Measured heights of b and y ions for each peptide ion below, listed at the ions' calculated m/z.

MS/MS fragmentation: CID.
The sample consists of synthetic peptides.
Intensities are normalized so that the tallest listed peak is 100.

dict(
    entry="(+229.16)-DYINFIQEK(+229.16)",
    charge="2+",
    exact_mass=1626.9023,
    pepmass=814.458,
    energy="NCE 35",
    peaks={345.197: (56, "b1"), 376.276: (46, "y1"), 504.290: (2, "y6++"), 505.318: (32, "y2"), 508.260: (67, "b2"), 621.345: (55, "b3"), 633.377: (68, "y3"), 735.387: (71, "b4"), 746.461: (60, "y4"), 882.456: (79, "b5"), 893.529: (47, "y5"), 995.540: (57, "b6"), 1007.572: (100, "y6"), 1120.656: (38, "y7"), 1123.599: (33, "b7"), 1252.641: (33, "b8"), 1283.720: (41, "y8")}
)

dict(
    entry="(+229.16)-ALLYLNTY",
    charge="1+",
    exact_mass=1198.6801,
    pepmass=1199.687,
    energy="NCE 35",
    peaks={414.291: (31, "b2"), 527.375: (65, "b3"), 690.439: (100, "b4"), 803.523: (98, "b5"), 899.487: (2, "y7"), 917.566: (87, "b6"), 1018.613: (65, "b7")}
)

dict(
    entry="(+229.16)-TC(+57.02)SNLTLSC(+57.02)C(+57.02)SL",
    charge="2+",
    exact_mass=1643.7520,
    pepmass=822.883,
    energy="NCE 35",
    peaks={379.165: (9, "y3"), 491.249: (1, "b2"), 539.195: (11, "y4"), 578.281: (4, "b3"), 626.227: (59, "y5"), 692.323: (5, "b4"), 739.311: (15, "y6"), 805.408: (44, "b5"), 840.359: (13, "y7"), 906.455: (22, "b6"), 953.443: (2, "y8"), 1019.539: (100, "b7"), 1106.571: (19, "b8"), 1154.518: (1, "y10"), 1266.602: (8, "b9"), 1426.633: (1, "b10")}
)

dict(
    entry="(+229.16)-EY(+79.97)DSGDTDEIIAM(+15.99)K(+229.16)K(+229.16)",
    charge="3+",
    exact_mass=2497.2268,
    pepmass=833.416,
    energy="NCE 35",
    peaks={359.213: (14, "b1"), 367.270: (4, "y2++"), 376.276: (71, "y1"), 440.788: (5, "y3++"), 476.307: (16, "y4++"), 532.849: (21, "y5++"), 589.391: (18, "y6++"), 602.242: (13, "b2"), 653.912: (32, "y7++"), 711.426: (15, "y8++"), 717.269: (100, "b3"), 733.534: (23, "y2"), 761.949: (86, "y9++"), 804.301: (44, "b4"), 819.463: (25, "y10++"), 847.974: (12, "y11++"), 861.323: (12, "b5"), 880.569: (10, "y3"), 891.490: (91, "y12++"), 949.003: (12, "y13++"), 951.606: (24, "y4"), 976.350: (65, "b6"), 1061.986: (23, "b14++"), 1064.690: (18, "y5"), 1070.518: (9, "y14++"), 1077.397: (8, "b7"), 1177.774: (9, "y6"), 1192.424: (41, "b8"), 1306.817: (3, "y7"), 1321.467: (34, "b9"), 1421.844: (4, "y8"), 1434.551: (11, "b10"), 1547.635: (4, "b11"), 1618.672: (3, "b12"), 1637.918: (1, "y10"), 1694.940: (2, "y11")}
)

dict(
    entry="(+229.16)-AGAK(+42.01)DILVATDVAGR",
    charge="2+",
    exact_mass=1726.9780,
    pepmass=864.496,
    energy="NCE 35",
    peaks={301.207: (8, "b1"), 303.178: (2, "y3"), 345.182: (2, "y7++"), 358.229: (7, "b2"), 402.246: (46, "y4"), 429.266: (11, "b3"), 470.787: (7, "b7++"), 517.273: (4, "y5"), 520.321: (4, "b8++"), 555.840: (4, "b9++"), 599.371: (15, "b4"), 606.363: (1, "b10++"), 618.321: (12, "y6"), 685.886: (2, "y13++"), 689.358: (26, "y7"), 713.411: (6, "b12++"), 714.398: (100, "b5"), 788.426: (20, "y8"), 827.482: (36, "b6"), 901.510: (23, "y9"), 940.567: (44, "b7"), 1014.594: (73, "y10"), 1039.635: (35, "b8"), 1110.672: (14, "b9"), 1129.621: (23, "y11"), 1211.720: (3, "b10"), 1299.727: (12, "y12"), 1326.747: (36, "b11"), 1370.764: (5, "y13"), 1425.815: (4, "b12"), 1427.785: (21, "y14"), 1496.852: (2, "b13"), 1553.874: (5, "b14")}
)

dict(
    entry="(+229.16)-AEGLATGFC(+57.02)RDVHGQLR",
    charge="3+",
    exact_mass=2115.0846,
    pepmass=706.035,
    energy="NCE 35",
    peaks={237.145: (2, "y4++"), 288.203: (4, "y2"), 301.207: (7, "b1"), 305.675: (3, "y5++"), 355.209: (2, "y6++"), 416.262: (2, "y3"), 430.250: (16, "b2"), 473.283: (20, "y4"), 487.271: (10, "b3"), 490.773: (6, "y8++"), 570.788: (3, "y9++"), 600.355: (20, "b4"), 610.342: (50, "y5"), 644.322: (4, "y10++"), 646.835: (17, "b10++"), 671.393: (19, "b5"), 672.833: (8, "y11++"), 709.410: (17, "y6"), 723.357: (4, "y12++"), 753.882: (12, "b12++"), 758.875: (7, "y13++"), 772.440: (11, "b6"), 815.418: (4, "y14++"), 822.412: (13, "b13++"), 824.437: (17, "y7"), 829.462: (14, "b7"), 843.928: (40, "y15++"), 850.922: (16, "b14++"), 908.450: (10, "y16++"), 914.952: (19, "b15++"), 971.494: (25, "b16++"), 976.530: (8, "b8"), 980.538: (100, "y8"), 1136.561: (3, "b9"), 1407.689: (1, "b11"), 1506.757: (2, "b12")}
)

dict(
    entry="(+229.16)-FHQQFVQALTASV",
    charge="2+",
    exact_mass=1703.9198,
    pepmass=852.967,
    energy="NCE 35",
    peaks={377.239: (3, "b1"), 490.287: (3, "y5"), 508.779: (4, "b6++"), 514.298: (2, "b2"), 561.324: (3, "y6"), 572.809: (23, "b7++"), 608.327: (76, "b8++"), 642.356: (7, "b3"), 664.869: (51, "b9++"), 689.383: (4, "y7"), 715.393: (27, "b10++"), 750.912: (100, "b11++"), 770.415: (8, "b4"), 788.451: (8, "y8"), 794.428: (98, "b12++"), 917.483: (6, "b5"), 1016.552: (13, "b6"), 1144.610: (9, "b7"), 1215.647: (7, "b8"), 1328.731: (6, "b9")}
)

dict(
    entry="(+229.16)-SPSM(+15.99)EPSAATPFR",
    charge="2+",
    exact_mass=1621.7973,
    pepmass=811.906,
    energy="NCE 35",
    peaks={317.202: (45, "b1"), 375.201: (9, "y7++"), 419.240: (15, "y3"), 501.287: (3, "b3"), 520.288: (7, "y4"), 591.325: (6, "y5"), 648.322: (5, "b4"), 653.808: (18, "y12++"), 662.362: (5, "y6"), 749.394: (8, "y7"), 777.365: (36, "b5"), 846.447: (100, "y8"), 874.418: (4, "b6"), 961.450: (4, "b7"), 975.489: (10, "y9"), 1032.487: (10, "b8"), 1103.524: (7, "b9"), 1122.525: (6, "y10"), 1204.572: (17, "b10"), 1209.557: (2, "y11"), 1306.610: (45, "y12"), 1448.693: (8, "b12")}
)

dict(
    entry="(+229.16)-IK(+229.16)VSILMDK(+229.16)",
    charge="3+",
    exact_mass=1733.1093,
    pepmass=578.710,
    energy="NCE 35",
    peaks={188.642: (1, "y1++"), 311.675: (1, "y3++"), 343.254: (7, "b1"), 350.760: (21, "b2++"), 376.276: (73, "y1"), 400.294: (32, "b3++"), 443.810: (100, "b4++"), 468.275: (2, "y6++"), 491.303: (50, "y2"), 500.352: (78, "b5++"), 556.894: (97, "b6++"), 622.343: (83, "y3"), 679.928: (53, "b8++"), 696.438: (17, "y8++"), 700.512: (2, "b2"), 735.427: (48, "y4"), 799.581: (2, "b3"), 848.511: (13, "y5"), 886.613: (3, "b4"), 935.543: (13, "y6"), 999.697: (10, "b5"), 1034.612: (4, "y7"), 1112.781: (4, "b6"), 1243.821: (1, "b7"), 1358.848: (1, "b8")}
)

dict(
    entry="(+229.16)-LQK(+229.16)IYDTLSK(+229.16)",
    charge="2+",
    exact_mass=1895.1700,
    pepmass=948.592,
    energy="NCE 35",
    peaks={343.254: (6, "b1"), 376.276: (16, "y1"), 463.308: (16, "y2"), 471.313: (6, "b2"), 552.863: (1, "b5++"), 576.392: (6, "y3"), 610.376: (15, "b6++"), 660.900: (3, "b7++"), 677.440: (83, "y4"), 713.440: (4, "y8++"), 717.442: (3, "b8++"), 760.958: (7, "b9++"), 777.469: (17, "y9++"), 792.466: (12, "y5"), 828.571: (25, "b3"), 941.655: (4, "b4"), 955.530: (12, "y6"), 1068.614: (13, "y7"), 1104.718: (10, "b5"), 1219.745: (100, "b6"), 1320.793: (6, "b7"), 1425.872: (6, "y8"), 1433.877: (10, "b8"), 1520.909: (9, "b9"), 1553.930: (5, "y9")}
)

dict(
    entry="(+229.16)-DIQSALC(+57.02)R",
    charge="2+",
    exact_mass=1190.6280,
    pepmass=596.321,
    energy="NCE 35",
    peaks={175.119: (10, "y1"), 335.150: (8, "y2"), 345.197: (82, "b1"), 367.684: (2, "y6++"), 424.226: (3, "y7++"), 448.234: (8, "y3"), 458.281: (29, "b2"), 519.271: (19, "y4"), 586.340: (43, "b3"), 606.303: (23, "y5"), 673.372: (33, "b4"), 734.361: (35, "y6"), 744.409: (86, "b5"), 847.445: (100, "y7"), 857.493: (87, "b6"), 1017.524: (26, "b7")}
)